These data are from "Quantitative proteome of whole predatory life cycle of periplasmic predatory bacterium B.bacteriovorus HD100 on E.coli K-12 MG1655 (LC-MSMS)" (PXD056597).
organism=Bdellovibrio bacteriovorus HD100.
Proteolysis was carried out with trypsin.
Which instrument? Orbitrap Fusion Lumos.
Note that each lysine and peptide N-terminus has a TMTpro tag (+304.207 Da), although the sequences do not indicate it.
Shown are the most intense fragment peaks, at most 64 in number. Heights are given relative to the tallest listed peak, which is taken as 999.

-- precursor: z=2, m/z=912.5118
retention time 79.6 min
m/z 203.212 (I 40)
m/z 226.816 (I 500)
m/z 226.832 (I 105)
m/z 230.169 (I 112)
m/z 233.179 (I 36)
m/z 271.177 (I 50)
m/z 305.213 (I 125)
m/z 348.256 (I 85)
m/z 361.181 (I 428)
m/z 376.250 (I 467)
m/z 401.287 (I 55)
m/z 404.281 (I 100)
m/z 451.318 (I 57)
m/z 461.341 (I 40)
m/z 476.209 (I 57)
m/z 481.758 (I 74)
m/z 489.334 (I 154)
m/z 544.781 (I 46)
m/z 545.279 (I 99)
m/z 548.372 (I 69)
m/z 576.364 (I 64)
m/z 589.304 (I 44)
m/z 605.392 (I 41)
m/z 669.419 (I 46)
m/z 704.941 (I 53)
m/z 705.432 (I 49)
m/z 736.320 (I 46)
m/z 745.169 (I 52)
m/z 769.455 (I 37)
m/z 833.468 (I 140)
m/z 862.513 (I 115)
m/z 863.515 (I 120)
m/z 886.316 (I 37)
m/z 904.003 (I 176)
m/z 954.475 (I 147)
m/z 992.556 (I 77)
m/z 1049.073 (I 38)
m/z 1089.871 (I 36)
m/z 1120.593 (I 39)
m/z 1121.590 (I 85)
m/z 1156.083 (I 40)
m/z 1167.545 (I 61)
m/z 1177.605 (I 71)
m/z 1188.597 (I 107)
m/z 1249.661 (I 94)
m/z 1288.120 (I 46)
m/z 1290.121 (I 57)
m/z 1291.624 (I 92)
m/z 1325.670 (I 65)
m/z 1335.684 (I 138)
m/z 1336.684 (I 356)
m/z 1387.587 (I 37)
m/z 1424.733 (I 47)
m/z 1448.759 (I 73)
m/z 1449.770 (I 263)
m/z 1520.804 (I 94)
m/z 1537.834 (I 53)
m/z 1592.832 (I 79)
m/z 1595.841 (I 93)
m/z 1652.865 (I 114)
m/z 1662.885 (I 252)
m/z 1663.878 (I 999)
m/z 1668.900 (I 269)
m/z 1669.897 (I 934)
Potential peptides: {"AISQEESGAFVLLR": "99%"}
Mods: only the fixed ones
Chemical formula: C75[13C]7H135N19[15N]2O25
Calculated mass: 1823.0114 Da
Share of listed intensity explained: 23%
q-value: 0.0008
Protein: 3,4-dihydroxy-2-butanone 4-phosphate synthase (ribA, Q6MIV8)
Species: Bdellovibrio bacteriovorus
Neutral mass: 1823.009 Da
Assignments: 271.177 = y2-NH3, 305.213 = tag ion, 348.256 = a1, 376.250 = b1, 401.287 = y3, 461.341 = a2, 489.334 = b2, 548.372 = a3, 576.364 = b3, 833.468 = b5, 862.513 = y8, 863.515 = y8 isotope, 904.003 = prec-NH3++, 1120.593 = y10, 1177.605 = b9, 1335.684 = y12, 1448.759 = y13